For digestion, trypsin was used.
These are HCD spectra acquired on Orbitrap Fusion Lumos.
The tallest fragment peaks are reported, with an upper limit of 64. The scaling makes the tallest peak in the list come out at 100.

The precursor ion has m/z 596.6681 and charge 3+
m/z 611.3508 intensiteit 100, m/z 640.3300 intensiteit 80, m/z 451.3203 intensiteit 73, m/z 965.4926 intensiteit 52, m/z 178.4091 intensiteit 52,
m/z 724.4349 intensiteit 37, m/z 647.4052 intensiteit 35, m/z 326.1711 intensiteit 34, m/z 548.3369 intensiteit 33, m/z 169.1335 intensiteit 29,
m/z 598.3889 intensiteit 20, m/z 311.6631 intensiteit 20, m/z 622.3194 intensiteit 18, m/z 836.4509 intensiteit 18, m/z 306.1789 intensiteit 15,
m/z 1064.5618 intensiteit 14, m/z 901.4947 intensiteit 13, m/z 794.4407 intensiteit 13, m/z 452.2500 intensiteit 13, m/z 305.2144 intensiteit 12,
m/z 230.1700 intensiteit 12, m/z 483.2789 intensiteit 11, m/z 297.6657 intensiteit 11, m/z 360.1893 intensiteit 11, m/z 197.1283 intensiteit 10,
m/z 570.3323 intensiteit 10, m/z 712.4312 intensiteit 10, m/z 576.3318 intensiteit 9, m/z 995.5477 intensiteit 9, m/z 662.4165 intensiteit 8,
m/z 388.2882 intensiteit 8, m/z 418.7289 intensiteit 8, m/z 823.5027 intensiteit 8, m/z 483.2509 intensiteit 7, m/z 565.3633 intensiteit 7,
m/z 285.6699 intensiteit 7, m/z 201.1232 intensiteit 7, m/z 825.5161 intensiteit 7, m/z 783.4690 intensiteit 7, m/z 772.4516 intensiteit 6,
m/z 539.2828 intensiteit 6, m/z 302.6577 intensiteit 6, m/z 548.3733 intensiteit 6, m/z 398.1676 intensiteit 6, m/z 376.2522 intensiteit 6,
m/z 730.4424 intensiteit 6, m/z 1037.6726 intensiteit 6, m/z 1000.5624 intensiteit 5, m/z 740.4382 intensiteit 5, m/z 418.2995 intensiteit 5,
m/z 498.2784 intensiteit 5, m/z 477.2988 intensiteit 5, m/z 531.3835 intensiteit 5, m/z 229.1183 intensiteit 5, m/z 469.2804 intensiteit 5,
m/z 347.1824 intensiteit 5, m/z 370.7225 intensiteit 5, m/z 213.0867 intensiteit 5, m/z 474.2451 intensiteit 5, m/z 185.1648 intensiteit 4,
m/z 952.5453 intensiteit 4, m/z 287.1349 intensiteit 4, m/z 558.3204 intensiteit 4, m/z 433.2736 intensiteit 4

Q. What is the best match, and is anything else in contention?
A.
1) [+304.2071]-M[+15.9949]STPVEVLC[+57.0215]K[+304.2071] 99%

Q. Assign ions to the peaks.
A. 169.1335 internal-PV-CO, 197.1283 internal-PV, 201.1232 internal-VE-CO, 229.1183 internal-VE, 297.6657 y(2)-NH3^2, 305.2144 cleaved tag, 306.1789 y(2)^2, 326.1711 internal-PVE, 451.3203 y(1), 452.2500 b(1), 539.2828 b(2), 576.3318 b(3)-CH4SO, 611.3508 y(2), 622.3194 b(3)-H2O, 640.3300 b(3), 724.4349 y(3), 772.4516 b(5)-CH4SO, 823.5027 y(4), 836.4509 b(5), 901.4947 b(6)-CH4SO, 952.5453 y(5), 965.4926 b(6), 1000.5624 b(7)-CH4SO, 1064.5618 b(7)

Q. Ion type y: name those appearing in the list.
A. y1, y2, y3, y4 and y5.

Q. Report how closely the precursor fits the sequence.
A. Theoretical m/z = 596.6679, thus error = +0.4 ppm.

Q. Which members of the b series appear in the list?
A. b1, b2, b3, b5, b6 and b7.

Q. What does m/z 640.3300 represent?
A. At m/z 640.3300 the ion is b(3), which denotes the first 3 residues (MST), charge 1+.